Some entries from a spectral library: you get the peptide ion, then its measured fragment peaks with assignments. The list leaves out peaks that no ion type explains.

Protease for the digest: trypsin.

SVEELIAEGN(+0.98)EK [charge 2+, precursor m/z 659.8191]
#1 147.111  989 <y1>
#2 187.109  999 <b2>
#3 276.153  625 <y2>
#4 316.152  265 <b3>
#5 372.175  266 <y7-H2O++>
#6 391.185  165 <y3>
#7 448.204  385 <y4>
#8 558.275  195 <b5>
#9 648.284  936 <y6>
#10 761.370  738 <y7>
#11 874.451  453 <y8>
#12 985.493  216 <y9-H2O>
#13 1003.497  282 <y9>
#14 1132.539  431 <y10>
Confidence: 0.98

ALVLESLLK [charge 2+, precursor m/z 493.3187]
#1 102.055  12 <immonium E>
#2 130.085  53 <y1-NH3>
#3 147.113  116 <y1>
#4 157.133  999 <a2>
#5 213.160  106 <internal LV>
#6 260.197  131 <y2>
#7 284.196  103 <b3>
#8 312.156  82 <internal LES-H2O>
#9 330.166  106 <internal LES>
#10 342.203  32 <internal VLE>
#11 373.284  45 <y3>
#12 443.251  88 <internal LESL>
#13 460.315  172 <y4>
#14 589.356  329 <y5>
#15 684.433  23 <y6-H2O>
#16 702.440  789 <y6>
#17 783.496  21 <y7-H2O>
#18 801.508  810 <y7>
#19 914.597  21 <y8>
Confidence: 0.99

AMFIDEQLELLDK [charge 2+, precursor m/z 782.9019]
#1 120.081  926 <immonium F>
#2 147.113  112 <y1>
#3 203.085  515 <b2>
#4 251.121  62 <internal MF-CO>
#5 262.140  155 <y2>
#6 279.117  52 <internal MF>
#7 350.154  310 <b3>
#8 488.309  213 <y4>
#9 599.326  89 <y10-H2O++>
#10 617.352  194 <y5>
#11 730.445  149 <y6>
#12 858.497  144 <y7>
#13 969.532  70 <y8-H2O>
#14 987.533  224 <y8>
#15 1085.542  114 <y9-NH3>
#16 1102.561  999 <y9>
#17 1215.645  409 <y10>
#18 1362.723  255 <y11>
Confidence: 0.99